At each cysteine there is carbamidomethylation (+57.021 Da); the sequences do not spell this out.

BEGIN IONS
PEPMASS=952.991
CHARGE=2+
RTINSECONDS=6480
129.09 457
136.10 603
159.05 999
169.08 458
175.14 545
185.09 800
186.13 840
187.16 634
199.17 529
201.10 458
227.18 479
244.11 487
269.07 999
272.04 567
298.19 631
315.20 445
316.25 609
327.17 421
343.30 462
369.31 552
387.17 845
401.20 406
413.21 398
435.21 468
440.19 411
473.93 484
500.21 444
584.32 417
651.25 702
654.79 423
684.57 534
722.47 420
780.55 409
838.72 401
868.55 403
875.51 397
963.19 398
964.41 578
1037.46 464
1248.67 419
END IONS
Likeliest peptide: LALIAAWEEAGDLFTER
Estimated probability: 0.90
Formula: C87H133N21O27 | Calculated mass: 1903.9680 Da | Protein: Alkylhydroperoxidase AhpD core (MSMEI_6202, I7FUP6) | Protein positions: 74-90 | Species: Mycolicibacterium smegmatis | Order not shown by the fragments: L1-A2, I4-E8, E9-G11, D12-E16
What each peak is: imm(W) (159.05) | b2+ (185.09) | b3+ (298.19) | y1+ (175.14) | y9+ (1037.46) | y6+ (780.55) | b8+ (868.55)

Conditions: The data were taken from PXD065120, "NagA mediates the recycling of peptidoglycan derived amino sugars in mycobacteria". The sample analysed here came from Mycolicibacterium smegmatis. Conditions of this sample: material: whole cells; medium: Middlebrook 7H9; time: mid-exponential phase (OD600 0.8); genotype: wild type. The digestion used trypsin. Run on Orbitrap Fusion. Fragment masses are of low resolution, good to about 0.5 m/z.